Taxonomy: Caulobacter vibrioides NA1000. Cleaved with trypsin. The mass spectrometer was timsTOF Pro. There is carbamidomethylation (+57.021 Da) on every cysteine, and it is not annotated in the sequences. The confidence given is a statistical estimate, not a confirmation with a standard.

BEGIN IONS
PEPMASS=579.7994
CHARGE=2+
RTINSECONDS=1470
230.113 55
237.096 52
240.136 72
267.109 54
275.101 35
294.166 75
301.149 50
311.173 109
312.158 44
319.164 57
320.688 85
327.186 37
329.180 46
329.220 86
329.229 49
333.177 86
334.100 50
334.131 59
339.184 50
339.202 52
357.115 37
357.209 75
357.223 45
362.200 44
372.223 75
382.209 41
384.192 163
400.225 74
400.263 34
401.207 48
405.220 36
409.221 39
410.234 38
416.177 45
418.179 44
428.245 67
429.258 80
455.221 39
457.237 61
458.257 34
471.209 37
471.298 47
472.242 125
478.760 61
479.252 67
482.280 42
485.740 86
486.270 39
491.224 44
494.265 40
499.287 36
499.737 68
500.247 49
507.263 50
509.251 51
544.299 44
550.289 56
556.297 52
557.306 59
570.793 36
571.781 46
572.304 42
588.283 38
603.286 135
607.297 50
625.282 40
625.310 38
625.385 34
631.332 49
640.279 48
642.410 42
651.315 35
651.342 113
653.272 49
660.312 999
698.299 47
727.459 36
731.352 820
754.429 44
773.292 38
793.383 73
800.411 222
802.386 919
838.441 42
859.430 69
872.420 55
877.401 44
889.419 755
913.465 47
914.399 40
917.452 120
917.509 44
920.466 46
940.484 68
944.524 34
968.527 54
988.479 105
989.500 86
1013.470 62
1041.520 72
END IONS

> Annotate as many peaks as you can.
[(230.11, "internal SAA"), (329.18, "internal AVSA"), (339.20, "b4-H2O"), (357.21, "b4"), (384.19, "y3-NH3"), (401.21, "y3"), (410.23, "b5-H2O"), (428.25, "b5"), (455.22, "y4-NH3"), (472.24, "y4"), (485.74, "y10-H2O²⁺"), (499.29, "b6"), (556.30, "b7"), (570.79, "precursor-H2O²⁺"), (603.29, "y5"), (660.31, "y6"), (731.35, "y7"), (802.39, "y8"), (889.42, "y9"), (988.48, "y10"), (1041.52, "y11-H2O")]

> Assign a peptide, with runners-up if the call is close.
{"VAVSAAGMAPER": 0.99}

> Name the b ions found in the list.
b4, b5, b6 and b7.

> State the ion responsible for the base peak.
m/z 660.312 is y6: the last 6 residues (GMAPER), charge 1+.

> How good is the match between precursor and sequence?
The calculated value is m/z 579.8004, and the resulting error is -1.8 ppm.

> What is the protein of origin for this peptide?
Nitrogen assimilation regulatory protein ntrX (ntrX, A0A0H3C963), residues 195 to 206.